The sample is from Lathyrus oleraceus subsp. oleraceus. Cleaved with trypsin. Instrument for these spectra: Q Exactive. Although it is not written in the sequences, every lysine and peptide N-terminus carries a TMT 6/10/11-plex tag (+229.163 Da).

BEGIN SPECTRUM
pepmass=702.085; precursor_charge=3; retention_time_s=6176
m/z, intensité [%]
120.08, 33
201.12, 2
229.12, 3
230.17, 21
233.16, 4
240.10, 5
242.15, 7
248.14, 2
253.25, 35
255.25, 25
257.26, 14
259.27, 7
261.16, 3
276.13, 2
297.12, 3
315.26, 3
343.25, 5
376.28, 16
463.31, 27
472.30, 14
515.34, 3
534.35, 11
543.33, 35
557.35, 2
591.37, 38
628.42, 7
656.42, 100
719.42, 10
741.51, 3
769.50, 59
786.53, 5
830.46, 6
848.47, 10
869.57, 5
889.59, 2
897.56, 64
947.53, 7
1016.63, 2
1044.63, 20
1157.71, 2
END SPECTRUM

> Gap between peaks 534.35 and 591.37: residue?
A residue mass of 57.02, that of glycine (G), matches the observed gap of 57.02.

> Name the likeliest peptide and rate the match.
  IEALIQFIVEQGASK (0.99)

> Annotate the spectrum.
m/z 376.28: y1
m/z 463.31: y2
m/z 534.35: y3
m/z 591.37: y4
m/z 719.42: y5
m/z 848.47: y6
m/z 947.53: y7
m/z 343.25: b1
m/z 472.30: b2
m/z 543.33: b3
m/z 656.42: b4
m/z 769.50: b5
m/z 897.56: b6
m/z 1044.63: b7
m/z 1157.71: b8
m/z 830.46: y6-H2O
m/z 315.26: a1
m/z 515.34: a3
m/z 628.42: a4
m/z 741.51: a5
m/z 869.57: a6
m/z 1016.63: a7
m/z 201.12: internal VE-CO
m/z 229.12: internal VE
m/z 233.16: internal FI-CO
m/z 242.15: internal IQ
m/z 248.14: internal QF-CO
m/z 261.16: internal FI
m/z 276.13: internal QF
m/z 120.08: immonium F
m/z 230.17: tag ion

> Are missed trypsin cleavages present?
The peptide contains none.